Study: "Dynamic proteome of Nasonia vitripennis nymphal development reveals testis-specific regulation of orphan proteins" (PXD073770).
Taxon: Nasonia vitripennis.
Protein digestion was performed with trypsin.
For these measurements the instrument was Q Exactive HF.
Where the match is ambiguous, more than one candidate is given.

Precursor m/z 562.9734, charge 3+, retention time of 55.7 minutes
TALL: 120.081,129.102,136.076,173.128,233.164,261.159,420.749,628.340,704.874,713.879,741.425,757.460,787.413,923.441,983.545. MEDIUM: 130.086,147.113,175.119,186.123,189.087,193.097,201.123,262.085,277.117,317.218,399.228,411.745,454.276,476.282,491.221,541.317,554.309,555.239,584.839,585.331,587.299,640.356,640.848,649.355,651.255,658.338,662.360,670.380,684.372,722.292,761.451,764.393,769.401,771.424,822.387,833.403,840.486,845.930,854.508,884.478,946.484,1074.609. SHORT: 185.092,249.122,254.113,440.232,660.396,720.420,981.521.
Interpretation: LFEEGKELLSSHGLK, very strong, 99%
Modifications: none | Monoisotopic mass: 1685.8988 Da | Error: -0.3 ppm | Intensity explained: 61% | Protein: Vitellogenin receptor (A0A7M7IWQ8) | Residues: 345-359 | Precursor neutral mass: 1685.898 Da | Order not fixed by the main ion series: G5-K6, G13-L14
Fragment matches: 120.081 [imm F]; 129.102 [y(1)-H2O]; 130.086 [y(1)-NH3]; 147.113 [y(1)]; 173.128 [int(LS-CO)]; 186.123 [int(GK)]; 201.123 [int(LS)]; 233.164 [a(2)]; 249.122 [int(FE-CO)]; 261.159 [b(2)]; 277.117 [int(FE)]; 317.218 [y(3)]; 454.276 [y(4)]; 584.839 [y(11)^2]; 628.340 [y(6)]; 640.356 [y(12)-H2O^2]; 640.848 [y(12)-NH3^2]; 649.355 [y(12)^2]; 704.874 [y(13)-H2O^2]; 713.879 [y(13)^2]; 741.425 [y(7)]; 787.413 [y(14)^2]; 833.403 [b(7)]; 854.508 [y(8)]; 946.484 [b(8)]; 983.545 [y(9)]